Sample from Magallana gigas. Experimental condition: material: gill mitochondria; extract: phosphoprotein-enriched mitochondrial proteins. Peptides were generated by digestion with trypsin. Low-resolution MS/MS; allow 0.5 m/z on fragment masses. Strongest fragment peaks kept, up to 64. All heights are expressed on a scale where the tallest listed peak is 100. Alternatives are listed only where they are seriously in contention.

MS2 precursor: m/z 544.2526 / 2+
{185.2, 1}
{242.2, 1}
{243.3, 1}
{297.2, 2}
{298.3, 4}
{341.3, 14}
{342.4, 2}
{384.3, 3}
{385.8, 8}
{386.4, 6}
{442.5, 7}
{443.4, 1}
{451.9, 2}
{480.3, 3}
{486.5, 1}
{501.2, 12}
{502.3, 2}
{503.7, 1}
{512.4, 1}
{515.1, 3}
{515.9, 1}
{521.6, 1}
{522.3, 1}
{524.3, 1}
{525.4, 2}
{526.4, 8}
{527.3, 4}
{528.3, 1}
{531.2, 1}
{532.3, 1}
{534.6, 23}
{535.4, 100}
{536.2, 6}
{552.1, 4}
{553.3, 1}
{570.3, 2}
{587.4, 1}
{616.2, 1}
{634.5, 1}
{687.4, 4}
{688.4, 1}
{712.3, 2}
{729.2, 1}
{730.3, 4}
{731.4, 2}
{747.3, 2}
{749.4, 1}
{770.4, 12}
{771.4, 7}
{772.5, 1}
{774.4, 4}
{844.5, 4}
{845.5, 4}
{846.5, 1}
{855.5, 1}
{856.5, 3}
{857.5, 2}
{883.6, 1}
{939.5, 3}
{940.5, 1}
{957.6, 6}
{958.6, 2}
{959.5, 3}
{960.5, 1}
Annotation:
297.2  b_3-NH3
341.3  y_3
384.3  b_4-NH3
480.3  y_8 2+
501.2  y_4
502.3  y_4 isotope
535.4  parent-H2O 2+
570.3  b_5-NH3
687.4  y_5
688.4  y_5 isotope
730.3  b_6-NH3
731.4  b_6-NH3 isotope
774.4  y_6
844.5  b_7
959.5  y_8
960.5  y_8 isotope
Interpretation: QGQSWC(+57.02)PPK - high
PTMs: carbamidomethylation on C6
Mass error: -0.9 ppm
Explained intensity: 51%
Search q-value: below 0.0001
Neutral mass: 1086.491 Da
Stretches of unproven order: G2-Q3, P8-K9